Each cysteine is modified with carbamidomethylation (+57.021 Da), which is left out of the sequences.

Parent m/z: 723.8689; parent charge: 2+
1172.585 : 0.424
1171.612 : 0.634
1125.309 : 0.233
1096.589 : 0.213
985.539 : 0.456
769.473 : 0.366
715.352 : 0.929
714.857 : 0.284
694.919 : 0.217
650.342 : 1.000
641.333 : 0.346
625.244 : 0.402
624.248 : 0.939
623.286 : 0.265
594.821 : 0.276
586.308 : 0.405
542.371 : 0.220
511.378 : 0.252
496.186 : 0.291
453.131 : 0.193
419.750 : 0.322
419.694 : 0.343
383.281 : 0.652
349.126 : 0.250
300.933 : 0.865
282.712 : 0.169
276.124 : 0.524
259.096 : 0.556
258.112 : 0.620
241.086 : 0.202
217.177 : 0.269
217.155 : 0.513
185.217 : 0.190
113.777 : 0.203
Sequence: RIIKEESEGEQE (90%)
Modified residues: none; Matched intensity: 52%; Bonds covered: 6 of 11; Source protein: Heme ABC transporter (BTBSAS_50025, A0A1D2K446); Location: 70-81; Protein's organism: Brochothrix thermosphacta; Observed mass: 1445.723 Da; Order not fixed by the main ion series: R1-I3, S7-E8, G9-E10
Peak annotations:
1172.585 : 0.424 "?"
1171.612 : 0.634 "b10"
1125.309 : 0.233 "?"
1096.589 : 0.213 "?"
985.539 : 0.456 "b8"
769.473 : 0.366 "b6"
715.352 : 0.929 "precursor-NH3^2"
714.857 : 0.284 "precursor-H2O^2"
694.919 : 0.217 "?"
650.342 : 1.000 "b11^2"
641.333 : 0.346 "b11-H2O^2"
625.244 : 0.402 "?"
624.248 : 0.939 "?"
623.286 : 0.265 "?"
594.821 : 0.276 "?"
586.308 : 0.405 "b10^2"
542.371 : 0.220 "?"
511.378 : 0.252 "b4"
496.186 : 0.291 "?"
453.131 : 0.193 "?"
419.750 : 0.322 "b7-H2O^2"
419.694 : 0.343 "?"
383.281 : 0.652 "b3"
349.126 : 0.250 "?"
300.933 : 0.865 "?"
282.712 : 0.169 "?"
276.124 : 0.524 "y2"
259.096 : 0.556 "y2-NH3"
258.112 : 0.620 "y2-H2O"
241.086 : 0.202 "?"
217.177 : 0.269 "?"
217.155 : 0.513 "?"
185.217 : 0.190 "?"
113.777 : 0.203 "?"

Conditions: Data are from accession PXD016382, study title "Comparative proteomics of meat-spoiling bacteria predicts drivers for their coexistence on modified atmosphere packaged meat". Conditions of this sample: material: bacterial cells; medium: meat simulation medium; time: exponential growth phase. The proteins underwent trypsin digestion. Fragmentation was carried out by HCD, with Q Exactive HF-X as the instrument.